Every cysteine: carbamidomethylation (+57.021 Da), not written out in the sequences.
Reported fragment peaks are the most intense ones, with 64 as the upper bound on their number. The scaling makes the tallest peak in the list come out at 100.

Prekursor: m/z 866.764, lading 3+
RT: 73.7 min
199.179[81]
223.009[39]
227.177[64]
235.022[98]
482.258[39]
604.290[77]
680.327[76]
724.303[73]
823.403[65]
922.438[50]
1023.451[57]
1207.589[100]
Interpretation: LIVPHTLCDVENPSTEIEFAGEK
Certainty: weak, 60%
Assigned peaks: y6 = 680.327 | y11 = 1207.589 | y11++ = 604.290 | b2 +LI = 227.177 | a2 = 199.179

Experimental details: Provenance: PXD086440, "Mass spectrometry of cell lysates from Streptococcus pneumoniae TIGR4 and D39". The study covers Streptococcus pneumoniae TIGR4 and Streptococcus pneumoniae D39. The sample: strain: D39; genotype: wild type; material: cell lysate; extract: size-exclusion fractions 4-5, >10 kDa, SDS-PAGE band. Digestion enzyme: trypsin. Instrument of acquisition: Q Exactive HF.